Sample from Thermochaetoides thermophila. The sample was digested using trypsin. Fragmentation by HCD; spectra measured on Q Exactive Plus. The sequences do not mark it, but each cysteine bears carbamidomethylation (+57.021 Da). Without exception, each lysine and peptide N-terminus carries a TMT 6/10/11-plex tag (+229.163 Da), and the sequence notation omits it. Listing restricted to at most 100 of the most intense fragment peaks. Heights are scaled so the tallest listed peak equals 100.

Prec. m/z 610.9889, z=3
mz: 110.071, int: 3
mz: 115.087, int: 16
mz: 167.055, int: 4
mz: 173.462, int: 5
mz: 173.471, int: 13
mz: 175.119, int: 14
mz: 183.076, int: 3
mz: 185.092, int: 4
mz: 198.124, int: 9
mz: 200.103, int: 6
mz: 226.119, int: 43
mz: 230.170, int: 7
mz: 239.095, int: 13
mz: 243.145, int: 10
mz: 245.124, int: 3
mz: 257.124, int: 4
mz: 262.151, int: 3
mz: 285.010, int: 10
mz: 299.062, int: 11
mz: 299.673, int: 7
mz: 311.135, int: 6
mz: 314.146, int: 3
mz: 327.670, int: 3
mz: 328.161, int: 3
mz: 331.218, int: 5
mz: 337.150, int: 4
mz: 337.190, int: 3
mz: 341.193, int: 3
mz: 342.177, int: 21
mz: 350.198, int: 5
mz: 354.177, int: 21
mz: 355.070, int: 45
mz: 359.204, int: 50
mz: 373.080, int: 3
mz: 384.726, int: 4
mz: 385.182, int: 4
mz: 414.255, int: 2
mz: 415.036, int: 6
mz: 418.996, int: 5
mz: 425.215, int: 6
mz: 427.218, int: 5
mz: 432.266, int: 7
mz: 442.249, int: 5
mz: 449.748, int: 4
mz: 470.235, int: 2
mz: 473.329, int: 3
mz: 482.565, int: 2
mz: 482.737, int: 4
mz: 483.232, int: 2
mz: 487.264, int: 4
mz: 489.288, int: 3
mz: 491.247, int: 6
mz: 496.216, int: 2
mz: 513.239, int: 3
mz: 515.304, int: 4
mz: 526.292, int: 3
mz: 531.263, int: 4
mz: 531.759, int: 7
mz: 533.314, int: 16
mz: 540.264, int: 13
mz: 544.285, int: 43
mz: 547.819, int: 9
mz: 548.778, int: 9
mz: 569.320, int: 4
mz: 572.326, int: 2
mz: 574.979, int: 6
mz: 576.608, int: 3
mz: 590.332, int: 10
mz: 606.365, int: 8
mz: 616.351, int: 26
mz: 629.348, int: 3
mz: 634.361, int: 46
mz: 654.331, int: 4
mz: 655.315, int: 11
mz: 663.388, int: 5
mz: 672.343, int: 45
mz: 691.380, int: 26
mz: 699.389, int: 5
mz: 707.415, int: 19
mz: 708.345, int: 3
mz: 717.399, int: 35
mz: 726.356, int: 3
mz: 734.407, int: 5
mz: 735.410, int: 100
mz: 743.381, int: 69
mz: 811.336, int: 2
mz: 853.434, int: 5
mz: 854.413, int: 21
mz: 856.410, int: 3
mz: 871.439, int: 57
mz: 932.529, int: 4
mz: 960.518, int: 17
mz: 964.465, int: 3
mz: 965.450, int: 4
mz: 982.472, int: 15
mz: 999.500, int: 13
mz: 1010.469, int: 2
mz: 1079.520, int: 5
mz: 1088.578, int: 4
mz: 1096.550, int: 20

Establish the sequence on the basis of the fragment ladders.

The precursor is at m/z 610.9889, its charge is 3+, and its neutral mass is 1829.945 Da.

y ladder (C-terminus first), start = water + proton (19.018):
y1 175.119: +156.101 = R
y2 262.151: +87.032 = S
y3 359.204: +97.053 = P
y4 487.264: +128.060 = Q
y5 544.285: +57.021 = G
y6 672.343: +128.058 = Q
y7 743.381: +71.038 = A
y8 871.439: +128.058 = Q
y9 999.500: +128.061 = Q
y10 1096.550: +97.050 = P
Gap from the last y ion to MH+: 734.40 = residues left unassigned

Reading from the N-terminal end, the b series starts at a proton (1.007):
b1 331.218: +330.211 = T with the terminal +229.16
b2 432.266: +101.048 = T
b3 533.314: +101.048 = T
b4 634.361: +101.047 = T
b5 735.410: +101.049 = T
b7 960.518: +225.108 = perhaps P + Q (order unknown)
b8 1088.578: +128.060 = Q

The matched sequence, TTTTTPQQAQGQPSR, has a theoretical mass of 1829.943 Da.

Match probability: 99%
Matched peaks: 175.119 [y1+], 185.092 [int(PS)], 198.124 [int(PQ-CO)], 200.103 [int(QA)], 226.119 [int(PQ)], 230.170 [whole tag], 245.124 [y2-NH3+], 257.124 [int(QQ)], 262.151 [y2+], 314.146 [int(QGQ)], 327.670 [y6-H2O++], 328.161 [y6-NH3++], 331.218 [b1+], 341.193 [y3-H2O+], 342.177 [y3-NH3+], 354.177 [int(PQQ)], 359.204 [y3+], 385.182 [int(QAQG)], 414.255 [b2-H2O+], 425.215 [int(PQQA)], 427.218 [y8-H2O++], 432.266 [b2+], 470.235 [y4-NH3+], 487.264 [y4+], 491.247 [y9-H2O++], 515.304 [b3-H2O+], 533.314 [b3+], 540.264 [y10-NH3++], 544.285 [y5+], 548.778 [y10++], 606.365 [a4+], 616.351 [b4-H2O+], 634.361 [b4+], 654.331 [y6-H2O+], 655.315 [y6-NH3+], 672.343 [y6+], 707.415 [a5+], 717.399 [b5-H2O+], 726.356 [y7-NH3+], 735.410 [b5+], 743.381 [y7+], 853.434 [y8-H2O+], 854.413 [y8-NH3+], 871.439 [y8+], 932.529 [a7+], 960.518 [b7+], 982.472 [y9-NH3+], 999.500 [y9+], 1079.520 [y10-NH3+], 1088.578 [b8+], 1096.550 [y10+]